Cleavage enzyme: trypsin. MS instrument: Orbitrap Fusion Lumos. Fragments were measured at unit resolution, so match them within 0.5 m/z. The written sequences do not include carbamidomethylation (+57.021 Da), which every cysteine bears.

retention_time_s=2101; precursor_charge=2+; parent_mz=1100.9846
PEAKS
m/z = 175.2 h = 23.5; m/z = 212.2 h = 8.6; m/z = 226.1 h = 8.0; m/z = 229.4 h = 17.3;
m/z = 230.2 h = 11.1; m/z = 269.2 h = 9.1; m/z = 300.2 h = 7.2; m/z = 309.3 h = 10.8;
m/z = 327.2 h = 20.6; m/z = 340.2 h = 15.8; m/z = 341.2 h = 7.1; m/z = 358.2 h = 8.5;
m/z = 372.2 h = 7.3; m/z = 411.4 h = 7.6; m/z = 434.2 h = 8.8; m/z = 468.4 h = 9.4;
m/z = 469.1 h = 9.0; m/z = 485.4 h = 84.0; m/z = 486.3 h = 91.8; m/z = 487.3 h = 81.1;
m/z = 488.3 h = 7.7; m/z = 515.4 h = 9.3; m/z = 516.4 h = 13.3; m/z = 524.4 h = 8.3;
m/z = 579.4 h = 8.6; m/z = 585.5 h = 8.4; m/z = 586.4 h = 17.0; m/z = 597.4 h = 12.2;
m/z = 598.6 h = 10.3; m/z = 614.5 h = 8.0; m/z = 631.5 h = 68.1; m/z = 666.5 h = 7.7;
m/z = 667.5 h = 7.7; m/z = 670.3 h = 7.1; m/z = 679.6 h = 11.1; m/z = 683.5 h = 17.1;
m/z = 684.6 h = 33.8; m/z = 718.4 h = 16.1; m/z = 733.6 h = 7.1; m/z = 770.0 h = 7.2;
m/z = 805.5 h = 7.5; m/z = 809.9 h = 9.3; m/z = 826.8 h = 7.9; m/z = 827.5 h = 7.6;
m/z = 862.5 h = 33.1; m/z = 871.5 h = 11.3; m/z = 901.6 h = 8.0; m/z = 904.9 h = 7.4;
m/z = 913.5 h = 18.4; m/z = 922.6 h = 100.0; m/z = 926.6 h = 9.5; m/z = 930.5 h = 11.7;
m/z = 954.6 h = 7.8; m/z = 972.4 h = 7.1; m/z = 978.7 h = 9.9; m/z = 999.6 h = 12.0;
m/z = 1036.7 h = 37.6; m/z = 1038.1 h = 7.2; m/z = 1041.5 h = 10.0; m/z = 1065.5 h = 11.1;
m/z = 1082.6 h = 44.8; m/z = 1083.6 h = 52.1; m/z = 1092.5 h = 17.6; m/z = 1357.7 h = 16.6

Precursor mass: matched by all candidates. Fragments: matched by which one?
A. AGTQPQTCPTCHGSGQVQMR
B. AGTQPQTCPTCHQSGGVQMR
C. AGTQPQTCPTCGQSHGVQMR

Candidate A: AGTQPQTCPTCHGSGQVQMR.

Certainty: 99%
Matched peaks:
175.2 → y1+
212.2 → b3-H2O+
230.2 → b3+
340.2 → b4-H2O+
358.2 → b4+
434.2 → y3+
515.4 → y4-H2O+
516.4 → y4-NH3+
666.5 → b7-H2O+
667.5 → b7-NH3+
679.6 → y12++
684.6 → b7+
718.4 → y6+
805.5 → y7+
809.9 → y14++
827.5 → b8-NH3+
862.5 → y8+
913.5 → a9+
922.6 → y16++
999.6 → y9+
1065.5 → y19++
1357.7 → y12+